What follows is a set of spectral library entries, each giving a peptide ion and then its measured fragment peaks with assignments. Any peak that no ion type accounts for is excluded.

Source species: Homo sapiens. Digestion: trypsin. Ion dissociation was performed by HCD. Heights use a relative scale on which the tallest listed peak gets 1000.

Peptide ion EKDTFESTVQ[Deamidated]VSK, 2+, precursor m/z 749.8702
120.081 <54> "F immonium"
129.103 <1000> "y1-H2O"
130.087 <62> "y1-NH3"
147.113 <175> "y1"
216.134 <120> "y2-H2O"
234.145 <757> "y2"
240.135 <898> "b2-H2O"
258.145 <166> "b2"
333.213 <350> "y3"
355.160 <303> "b3-H2O"
373.172 <385> "b3"
417.199 <145> "ESTV internal"
444.248 <39> "y4-H2O"
456.211 <193> "b4-H2O"
462.256 <316> "y4"
474.218 <40> "b4"
493.194 <36> "DTFE internal"
561.329 <145> "y5"
603.283 <130> "b5-H2O"
662.370 <53> "y6"
676.335 <44> "y12-H2O^2"
685.342 <213> "y12^2"
740.865 <799> "prec-H2O^2"
819.359 <42> "b7-H2O"
878.451 <708> "y8"
1019.468 <45> "b9-H2O"
1025.520 <511> "y9"
1126.573 <378> "y10"
1223.587 <103> "y11-H2O"
1241.596 <791> "y11"
Reliability: 99%

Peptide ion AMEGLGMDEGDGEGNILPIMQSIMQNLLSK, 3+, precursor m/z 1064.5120
129.103 <69> "y1-H2O"
147.113 <70> "y1"
175.090 <92> "a2"
183.150 <430> "LP-CO internal"
201.123 <63> "SI internal"
203.085 <119> "b2"
211.145 <419> "LP internal"
228.134 <60> "NI internal"
234.145 <324> "y2"
260.107 <105> "MQ internal"
332.127 <63> "b3"
347.234 <164> "y3"
460.310 <119> "y4"
470.247 <181> "PIMQ internal"
474.240 <130> "a5"
502.232 <135> "b5"
557.276 <61> "PIMQS internal"
559.256 <63> "b6"
574.359 <208> "y5"
690.297 <132> "b7"
702.422 <151> "y6"
751.906 <301> "y13^2"
805.320 <78> "b8"
833.458 <453> "y7"
946.545 <224> "y8"
1033.574 <349> "y9"
1106.416 <82> "b11"
1144.622 <106> "y10-NH3"
1161.636 <239> "y10"
1292.691 <277> "y11"
1445.530 <65> "b15-H2O"
1463.547 <258> "b15"
1485.778 <105> "y13-NH3"
1502.810 <1000> "y13"
1576.623 <190> "b16"
1615.897 <81> "y14"
1689.719 <124> "b17"
Reliability: 99%

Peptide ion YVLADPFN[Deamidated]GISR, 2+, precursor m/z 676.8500
120.081 <568> "F immonium"
136.076 <619> "Y immonium"
157.135 <34> "LA-CO internal"
185.129 <91> "LA internal"
185.164 <30> "VL-CO internal"
213.087 <37> "DP internal"
213.161 <26> "VL internal"
235.145 <941> "a2"
263.140 <817> "b2"
284.197 <31> "VLA internal"
300.157 <165> "LAD internal"
376.224 <205> "b3"
396.206 <133> "y7^2"
432.258 <282> "y4"
453.720 <131> "y8^2"
547.286 <189> "y5"
562.290 <43> "b5"
659.339 <26> "b6"
694.358 <39> "y6"
791.407 <1000> "y7"
906.432 <283> "y8"
959.467 <30> "y9-H2O"
977.467 <317> "y9"
1090.553 <365> "y10"
Reliability: 99%

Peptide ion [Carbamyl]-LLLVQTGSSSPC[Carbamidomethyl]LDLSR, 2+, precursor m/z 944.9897
213.159 <28> "LV internal"
227.174 <68> "LL internal"
228.134 <47> "VQ internal"
230.113 <36> "QT internal"
242.186 <31> "a2"
262.150 <97> "y2"
270.180 <797> "b2"
329.181 <41> "VQT internal"
341.218 <38> "LVQ internal"
355.270 <66> "a3"
375.234 <133> "y3"
383.264 <1000> "b3"
482.333 <467> "b4"
490.261 <110> "y4"
603.344 <29> "y5"
693.430 <26> "b6-H2O"
695.320 <43> "y13-H2O^2"
711.438 <107> "b6"
744.860 <24> "y14-H2O^2"
745.355 <28> "y14-H2O^2 M+1"
750.449 <82> "b7-H2O"
860.426 <507> "y7"
947.458 <289> "y8"
1034.490 <223> "y9"
1121.521 <193> "y10"
1160.525 <33> "y11-H2O"
1178.544 <507> "y11"
1261.582 <46> "y12-H2O"
1279.592 <436> "y12"
1389.641 <104> "y13-H2O"
1390.631 <189> "y13-NH3"
1407.650 <399> "y13"
1488.704 <40> "y14-H2O"
1506.717 <180> "y14"
Reliability: 99%